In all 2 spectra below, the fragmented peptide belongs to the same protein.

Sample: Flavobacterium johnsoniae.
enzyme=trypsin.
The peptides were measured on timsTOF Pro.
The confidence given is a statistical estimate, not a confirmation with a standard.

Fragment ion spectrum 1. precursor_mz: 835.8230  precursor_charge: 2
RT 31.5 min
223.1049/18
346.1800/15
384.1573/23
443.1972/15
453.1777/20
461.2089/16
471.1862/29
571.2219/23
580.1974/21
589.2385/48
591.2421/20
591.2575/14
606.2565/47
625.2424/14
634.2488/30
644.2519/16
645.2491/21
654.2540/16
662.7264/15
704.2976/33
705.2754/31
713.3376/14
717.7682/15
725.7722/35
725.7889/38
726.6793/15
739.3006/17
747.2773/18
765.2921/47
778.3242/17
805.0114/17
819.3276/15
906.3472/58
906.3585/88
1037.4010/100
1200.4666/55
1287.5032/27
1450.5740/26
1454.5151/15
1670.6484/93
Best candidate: GYYSYMSDNEDGNR
Match probability: 99%
Annotated peaks: 346.1800 y3; 461.2089 y4; 704.2976 y6; 819.3276 y7; 906.3585 y8; 1037.4010 y9; 1200.4666 y10; 1287.5032 y11; 644.2519 y11++; 1450.5740 y12; 725.7889 y12++; 384.1573 b3; 471.1862 b4; 634.2488 b5; 765.2921 b6; 443.1972 y4-H2O; 453.1777 b4-H2O; 747.2773 b6-H2O; 606.2565 a5; 1670.6484 precursor

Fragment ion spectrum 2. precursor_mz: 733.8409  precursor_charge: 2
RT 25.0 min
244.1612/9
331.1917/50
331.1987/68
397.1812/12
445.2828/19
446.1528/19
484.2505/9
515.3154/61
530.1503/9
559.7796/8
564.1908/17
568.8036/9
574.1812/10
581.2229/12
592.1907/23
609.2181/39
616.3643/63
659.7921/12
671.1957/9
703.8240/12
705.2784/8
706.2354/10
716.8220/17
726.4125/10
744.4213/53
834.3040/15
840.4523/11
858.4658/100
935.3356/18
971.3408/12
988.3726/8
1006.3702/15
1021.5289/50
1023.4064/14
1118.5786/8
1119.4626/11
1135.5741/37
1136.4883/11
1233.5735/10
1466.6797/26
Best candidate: DTDNYNQTALSPK
Match probability: 99%
Annotated peaks: 244.1612 y2; 331.1987 y3; 515.3154 y5; 616.3643 y6; 744.4213 y7; 858.4658 y8; 1021.5289 y9; 1135.5741 y10; 446.1528 b4; 609.2181 b5; 1023.4064 b9; 1136.4883 b10; 726.4125 y7-H2O; 840.4523 y8-H2O; 559.7796 y10-NH3++; 1233.5735 y11-NH3; 592.1907 b5-NH3; 706.2354 b6-NH3; 834.3040 b7-NH3; 935.3356 b8-NH3; 1006.3702 b9-NH3; 1119.4626 b10-NH3; 581.2229 a5; 1466.6797 precursor

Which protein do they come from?
Iron complex outermembrane recepter protein (SAMN05444388_10522, A0A1M5NIL7).

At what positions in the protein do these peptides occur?
GYYSYMSDNEDGNR (407-420), DTDNYNQTALSPK (554-566).

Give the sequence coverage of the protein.
Of 809 residues, they cover 27 (3%).